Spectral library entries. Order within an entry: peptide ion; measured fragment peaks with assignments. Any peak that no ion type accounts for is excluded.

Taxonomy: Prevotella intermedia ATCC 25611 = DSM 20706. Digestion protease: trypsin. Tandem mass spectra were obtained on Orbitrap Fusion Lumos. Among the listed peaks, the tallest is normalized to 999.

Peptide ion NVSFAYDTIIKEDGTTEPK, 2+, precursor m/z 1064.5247
120.080 61 Imm-F
129.102 142 y1-H2O
147.112 100 y1
186.123 667 a2
207.113 64 int SF-CO
214.118 636 b2
226.154 155 y2-H2O
235.107 149 int SF
244.165 999 y2
283.140 459 b3-H2O
284.125 59 b3-NH3
301.150 234 b3
306.145 147 int SFA
355.198 151 y3-H2O
430.208 267 b4-H2O
448.219 81 b4
474.256 90 y4
491.260 81 a5
502.230 98 b5-NH3
519.256 192 b5
632.325 313 y6
682.321 83 b6
747.352 156 y7
805.407 62 y14++
876.394 282 y8
880.383 51 b8-H2O
898.389 63 b8
914.456 90 y16++
957.971 168 y17++
986.484 68 y9-H2O
993.469 62 b9-H2O
1004.489 500 y9
1007.505 57 y18++
1056.013 68 prec-NH3++
1056.514 110 prec-NH3++ 13C
1099.561 80 y10-H2O
1117.573 508 y10
1230.657 210 y11
1331.704 325 y12
1446.731 307 y13
1496.731 60 b13
1591.774 68 y14-H2O
1609.793 320 y14
1680.830 236 y15
1827.901 74 y16
1884.883 59 b17
1914.931 107 y17
Confidence in the match: 99%

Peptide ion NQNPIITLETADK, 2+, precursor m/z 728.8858
129.102 47 y1-H2O
147.113 51 y1
183.149 94 int PI-CO
197.128 72 int IT-H2O
211.144 97 int PI
215.114 45 a2
215.139 60 int IT
225.098 82 b2-H2O
226.082 630 b2-NH3
243.109 999 b2
262.140 78 y2
324.228 80 int PII
325.187 95 int NPI
333.177 59 y3
339.142 37 b3-H2O
340.125 186 b3-NH3
357.152 306 b3
425.276 67 int PIIT
434.225 188 y4
438.271 37 int NPII
538.361 38 int PIITL
545.257 37 y5-H2O
550.262 41 b5-NH3
550.814 71 y10++
563.268 147 y5
667.403 72 int PIITLE
676.352 162 y6
777.399 480 y7
890.483 413 y8
1003.567 118 y9
1082.608 38 y10-H2O
1083.613 41 y10-H2O 13C
1100.620 846 y10
1197.644 37 y11-NH3
1214.662 265 y11
1215.665 295 y11 13C
Confidence in the match: 99%